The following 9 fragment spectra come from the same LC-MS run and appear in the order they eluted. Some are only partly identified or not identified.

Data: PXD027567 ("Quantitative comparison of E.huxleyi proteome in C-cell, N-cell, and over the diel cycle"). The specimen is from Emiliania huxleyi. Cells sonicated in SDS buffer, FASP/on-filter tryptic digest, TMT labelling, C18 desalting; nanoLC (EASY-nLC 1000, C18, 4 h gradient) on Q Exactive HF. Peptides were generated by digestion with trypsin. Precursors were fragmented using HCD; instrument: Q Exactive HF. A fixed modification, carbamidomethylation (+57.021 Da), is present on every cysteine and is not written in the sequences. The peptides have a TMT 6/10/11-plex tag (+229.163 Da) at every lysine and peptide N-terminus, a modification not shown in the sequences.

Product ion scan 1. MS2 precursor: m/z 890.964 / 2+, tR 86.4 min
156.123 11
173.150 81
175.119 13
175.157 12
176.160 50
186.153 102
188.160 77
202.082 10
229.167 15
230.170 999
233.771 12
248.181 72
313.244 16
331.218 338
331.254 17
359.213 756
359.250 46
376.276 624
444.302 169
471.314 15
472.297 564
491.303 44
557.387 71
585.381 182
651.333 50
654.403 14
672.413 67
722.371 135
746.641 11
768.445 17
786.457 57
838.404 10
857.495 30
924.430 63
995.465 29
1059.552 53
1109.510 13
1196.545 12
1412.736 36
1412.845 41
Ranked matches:
* ELISNASDACDK	99%
Modified residues: only the fixed ones
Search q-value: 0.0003
Peak annotations: 202.082: SN internal | 230.170: intact tag | 331.218: a1 | 359.213: b1 | 359.250: y1-NH3 | 376.276: y1 | 444.302: a2 | 472.297: b2 | 491.303: y2 | 557.387: a3 | 585.381: b3 | 651.333: y3 | 654.403: b4-H2O | 672.413: b4 | 722.371: y4 | 768.445: b5-H2O | 786.457: b5 | 857.495: b6 | 924.430: y6 | 995.465: y7 | 1059.552: b8 | 1109.510: y8 | 1196.545: y9

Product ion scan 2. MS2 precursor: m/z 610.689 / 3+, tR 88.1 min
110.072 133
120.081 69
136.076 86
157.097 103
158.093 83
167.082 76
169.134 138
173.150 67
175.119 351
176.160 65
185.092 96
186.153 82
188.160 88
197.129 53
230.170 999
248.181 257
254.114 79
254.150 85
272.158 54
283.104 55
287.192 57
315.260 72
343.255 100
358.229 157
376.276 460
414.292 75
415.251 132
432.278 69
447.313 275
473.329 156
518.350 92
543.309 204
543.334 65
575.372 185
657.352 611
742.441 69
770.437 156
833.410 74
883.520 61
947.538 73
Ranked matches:
* GAGQNIIPSSTGAAK	99%
Modified residues: only the fixed ones
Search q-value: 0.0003
From protein: Glyceraldehyde 3-phosphate dehydrogenase (EMIHUDRAFT_44530, R1BQY3)
Peak annotations: 230.170: intact tag | 287.192: b1 | 358.229: b2 | 376.276: y1 | 415.251: b3 | 447.313: y2 | 518.350: y3 | 543.309: b4 | 575.372: y4 | 657.352: b5 | 742.441: a6 | 770.437: b6 | 883.520: b7 | 947.538: y8

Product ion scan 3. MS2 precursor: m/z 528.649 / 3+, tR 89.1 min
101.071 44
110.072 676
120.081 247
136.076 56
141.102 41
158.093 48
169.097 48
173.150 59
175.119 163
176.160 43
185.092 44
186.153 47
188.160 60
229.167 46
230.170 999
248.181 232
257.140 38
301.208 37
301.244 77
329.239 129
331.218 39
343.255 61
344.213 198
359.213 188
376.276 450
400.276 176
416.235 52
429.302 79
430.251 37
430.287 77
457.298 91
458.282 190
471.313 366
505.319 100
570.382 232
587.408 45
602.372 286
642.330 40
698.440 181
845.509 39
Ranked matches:
* VAAVQFHPEK	99%
Modified residues: only the fixed ones
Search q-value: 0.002
Peak annotations: 101.071: Q immonium | 110.072: H immonium | 120.081: F immonium | 230.170: intact tag | 301.244: a1 | 329.239: b1 | 376.276: y1 | 400.276: b2 | 471.313: b3 | 505.319: y2 | 570.382: b4 | 602.372: y3 | 698.440: b5 | 845.509: b6

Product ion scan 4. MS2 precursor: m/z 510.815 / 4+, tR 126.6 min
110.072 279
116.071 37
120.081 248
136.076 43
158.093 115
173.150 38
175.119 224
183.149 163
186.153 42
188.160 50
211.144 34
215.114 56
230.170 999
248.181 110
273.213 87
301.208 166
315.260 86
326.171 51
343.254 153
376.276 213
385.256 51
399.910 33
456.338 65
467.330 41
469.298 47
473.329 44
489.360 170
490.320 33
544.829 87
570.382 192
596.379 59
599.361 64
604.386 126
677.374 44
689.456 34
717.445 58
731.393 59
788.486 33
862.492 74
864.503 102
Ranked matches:
* APAFDKHPLDLK isolated at M+1	90%
Modified residues: only the fixed ones
Peak annotations: 110.072: H immonium | 120.081: F immonium | 230.170: intact tag | 273.213: a1 | 301.208: b1 | 326.171: PLD internal | 376.276: y1 | 469.298: b3 | 489.360: y2 | 544.829: b6²⁺ | 604.386: y3 | 731.393: b5

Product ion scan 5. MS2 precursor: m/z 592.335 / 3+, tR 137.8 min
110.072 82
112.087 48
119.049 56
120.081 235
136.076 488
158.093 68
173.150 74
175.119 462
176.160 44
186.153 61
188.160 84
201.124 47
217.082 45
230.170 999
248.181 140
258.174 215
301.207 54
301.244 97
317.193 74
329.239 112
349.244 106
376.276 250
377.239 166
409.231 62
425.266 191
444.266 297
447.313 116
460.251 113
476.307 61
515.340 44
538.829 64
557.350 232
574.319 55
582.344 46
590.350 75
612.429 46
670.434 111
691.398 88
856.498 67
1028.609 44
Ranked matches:
* VDLLADTSTDAIRR	95%
Modified residues: only the fixed ones
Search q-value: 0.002
From protein: 3-phosphoshikimate 1-carboxyvinyltransferase (AROM, R1G2X4)
Peak annotations: 112.087: R-NH3 immonium | 158.093: y1-NH3 | 175.119: y1 | 230.170: intact tag | 258.174: y4²⁺ | 301.244: a1 | 329.239: b1 | 444.266: b2 | 460.251: y8²⁺ | 515.340: y4 | 557.350: b3 | 670.434: b4 | 856.498: b6

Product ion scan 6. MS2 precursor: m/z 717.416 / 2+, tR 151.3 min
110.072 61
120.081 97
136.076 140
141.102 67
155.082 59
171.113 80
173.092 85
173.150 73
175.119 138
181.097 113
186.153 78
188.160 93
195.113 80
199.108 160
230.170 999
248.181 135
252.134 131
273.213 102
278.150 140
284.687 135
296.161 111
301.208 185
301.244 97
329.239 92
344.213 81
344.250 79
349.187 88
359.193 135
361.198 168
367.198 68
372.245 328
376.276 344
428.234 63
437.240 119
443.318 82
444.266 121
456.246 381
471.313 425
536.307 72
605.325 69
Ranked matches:
* AAVPPLEAPPTAA	70%
* something else	30%
Peak annotations: 230.170: intact tag | 273.213: a1 | 278.150: PPT-H2O internal | 296.161: PPT internal | 301.208: b1 | 344.250: a2 | 359.193: y4 | 367.198: APPT internal | 372.245: b2 | 437.240: PPLE internal | 443.318: a3 | 456.246: y5 | 471.313: b3 | 605.325: PPLEAP internal

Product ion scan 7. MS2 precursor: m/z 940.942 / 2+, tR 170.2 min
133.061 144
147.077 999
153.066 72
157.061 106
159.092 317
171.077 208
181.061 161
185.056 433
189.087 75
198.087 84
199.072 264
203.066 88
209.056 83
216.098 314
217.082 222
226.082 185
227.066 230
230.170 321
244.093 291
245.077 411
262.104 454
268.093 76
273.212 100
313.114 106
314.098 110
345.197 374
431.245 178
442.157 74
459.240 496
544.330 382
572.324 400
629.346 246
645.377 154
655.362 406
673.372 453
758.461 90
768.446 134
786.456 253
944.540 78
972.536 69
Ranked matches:
* DNLTLWTSDENTDQ	98%
Modified residues: only the fixed ones
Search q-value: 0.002
Peak annotations: 147.077: y1 | 159.092: W immonium | 171.077: TS-H2O internal | 185.056: SD-H2O internal | 189.087: TS internal | 198.087: NT-H2O internal | 199.072: TD-H2O internal | 203.066: SD internal | 216.098: NT internal | 217.082: TD internal | 230.170: intact tag | 244.093: y2-H2O | 245.077: y2-NH3 | 262.104: y2 | 345.197: b1 | 431.245: a2 | 459.240: b2 | 544.330: a3 | 572.324: b3 | 645.377: a4 | 655.362: b4-H2O | 673.372: b4 | 758.461: a5 | 768.446: b5-H2O | 786.456: b5 | 944.540: a6 | 972.536: b6

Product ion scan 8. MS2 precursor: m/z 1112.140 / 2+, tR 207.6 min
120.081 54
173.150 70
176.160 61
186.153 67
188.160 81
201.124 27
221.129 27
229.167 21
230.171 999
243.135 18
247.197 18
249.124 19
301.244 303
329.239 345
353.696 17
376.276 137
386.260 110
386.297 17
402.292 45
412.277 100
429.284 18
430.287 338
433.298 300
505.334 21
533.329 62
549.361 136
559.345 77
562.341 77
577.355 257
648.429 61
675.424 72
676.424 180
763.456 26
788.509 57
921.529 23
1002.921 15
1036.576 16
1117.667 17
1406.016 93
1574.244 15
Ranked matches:
* VTFVSTGGGASLELLEGK	99%
Modified residues: only the fixed ones
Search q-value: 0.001
Peak annotations: 120.081: F immonium | 201.124: SL internal | 221.129: TF-CO internal | 230.171: intact tag | 243.135: LE internal | 249.124: TF internal | 301.244: a1 | 329.239: b1 | 376.276: y1 | 402.292: a2 | 412.277: b2-H2O | 430.287: b2 | 433.298: y2 | 549.361: a3 | 559.345: b3-H2O | 562.341: y3 | 577.355: b3 | 648.429: a4 | 675.424: y4 | 676.424: b4 | 763.456: b5 | 788.509: y5 | 921.529: b7 | 1117.667: y8

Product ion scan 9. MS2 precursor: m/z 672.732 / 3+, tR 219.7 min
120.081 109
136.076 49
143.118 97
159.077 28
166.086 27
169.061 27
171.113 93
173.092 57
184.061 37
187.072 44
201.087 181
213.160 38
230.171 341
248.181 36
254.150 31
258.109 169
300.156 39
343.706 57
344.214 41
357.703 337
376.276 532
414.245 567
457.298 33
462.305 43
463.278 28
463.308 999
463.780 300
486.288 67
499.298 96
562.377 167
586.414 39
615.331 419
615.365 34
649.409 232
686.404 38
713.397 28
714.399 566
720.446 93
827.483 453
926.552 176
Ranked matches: unknown